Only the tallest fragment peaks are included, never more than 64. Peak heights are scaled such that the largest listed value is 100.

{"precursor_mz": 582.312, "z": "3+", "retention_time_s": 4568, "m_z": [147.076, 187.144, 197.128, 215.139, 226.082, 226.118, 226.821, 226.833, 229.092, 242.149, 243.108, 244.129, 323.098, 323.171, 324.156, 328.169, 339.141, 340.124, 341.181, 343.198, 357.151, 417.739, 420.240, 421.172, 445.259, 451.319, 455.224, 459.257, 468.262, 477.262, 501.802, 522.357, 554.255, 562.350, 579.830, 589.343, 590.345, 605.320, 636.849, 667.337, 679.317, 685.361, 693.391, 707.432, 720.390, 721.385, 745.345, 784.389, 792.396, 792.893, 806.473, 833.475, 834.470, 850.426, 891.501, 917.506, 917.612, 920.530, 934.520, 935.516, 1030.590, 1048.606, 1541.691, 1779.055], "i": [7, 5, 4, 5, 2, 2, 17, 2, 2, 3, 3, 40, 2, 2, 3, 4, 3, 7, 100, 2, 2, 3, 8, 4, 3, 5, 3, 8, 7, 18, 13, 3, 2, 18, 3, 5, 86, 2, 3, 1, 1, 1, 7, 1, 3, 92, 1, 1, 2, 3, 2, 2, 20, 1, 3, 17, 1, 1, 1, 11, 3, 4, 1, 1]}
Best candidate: (tmtpro)-DGLMLTLQNNPPQ, 99%
Formula: C69[13C]7H126N18[15N]2O24S
Matched intensity: 79%
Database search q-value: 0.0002
Stretches of unproven order: Q8-N9
Peak identities: y1 = 147.076 | int. LT-CO = 187.144 | int. LT-H2O = 197.128 | int. LT = 215.139 | y2-H2O = 226.118 | int. NN = 229.092 | int. LQ = 242.149 | int. QN = 243.108 | y2 = 244.129 | y3-H2O = 323.171 | y3-NH3 = 324.156 | y3 = 341.181 | int. TLQ = 343.198 | int. QNN = 357.151 | b1 = 420.240 | y4 = 455.224 | b2 = 477.262 | a3 = 562.350 | b3 = 590.345 | a4 = 693.391 | b4 = 721.385 | a5 = 806.473 | b5 = 834.470 | b6-H2O = 917.506 | b6 = 935.516 | b7-H2O = 1030.590 | b7 = 1048.606

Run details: The digest was prepared with trypsin. Which instrument? Orbitrap Fusion Lumos.